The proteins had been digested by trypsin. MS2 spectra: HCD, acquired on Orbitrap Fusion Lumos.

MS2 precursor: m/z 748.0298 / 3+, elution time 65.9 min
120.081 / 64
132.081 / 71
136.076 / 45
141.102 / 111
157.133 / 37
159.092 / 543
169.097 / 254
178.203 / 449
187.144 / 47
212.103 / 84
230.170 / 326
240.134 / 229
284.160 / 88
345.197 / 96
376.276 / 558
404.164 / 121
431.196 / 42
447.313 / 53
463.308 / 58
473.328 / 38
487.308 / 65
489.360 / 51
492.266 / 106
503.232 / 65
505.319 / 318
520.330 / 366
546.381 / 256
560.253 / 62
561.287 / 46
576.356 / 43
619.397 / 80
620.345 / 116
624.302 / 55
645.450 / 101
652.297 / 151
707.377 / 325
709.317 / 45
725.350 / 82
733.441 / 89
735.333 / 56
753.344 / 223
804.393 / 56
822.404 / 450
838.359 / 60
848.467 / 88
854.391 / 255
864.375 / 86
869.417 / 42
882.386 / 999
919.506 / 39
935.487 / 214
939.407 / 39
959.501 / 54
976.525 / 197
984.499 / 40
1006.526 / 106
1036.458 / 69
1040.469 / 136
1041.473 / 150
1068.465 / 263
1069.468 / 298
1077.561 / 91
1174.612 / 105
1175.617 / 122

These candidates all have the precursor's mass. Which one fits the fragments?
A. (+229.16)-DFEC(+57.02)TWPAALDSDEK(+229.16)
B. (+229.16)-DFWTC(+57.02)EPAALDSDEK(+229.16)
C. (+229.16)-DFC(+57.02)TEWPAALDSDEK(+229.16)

Answer: C

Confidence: 99%
Assignments: y1 (376.276) | y2 (505.319) | y3 (620.345) | y4 (707.377) | y5 (822.404) | y6 (935.487) | y7 (1006.526) | y8 (1077.561) | y9 (1174.612) | b1 (345.197) | b2 (492.266) | b3 (652.297) | b4 (753.344) | b5 (882.386) | b6 (1068.465) | y2-H2O (487.308) | y5-H2O (804.393) | b4-H2O (735.333) | b5-H2O (864.375) | a3 (624.302) | a4 (725.350) | a5 (854.391) | a6 (1040.469) | internal-PA-CO (141.102) | internal-PA (169.097) | internal-PAA (240.134) | Imm-F (120.081) | Imm-W (159.092) | cleaved tag (230.170) | a6 13C (1041.473) | b6 13C (1069.468) | y9 13C (1175.617)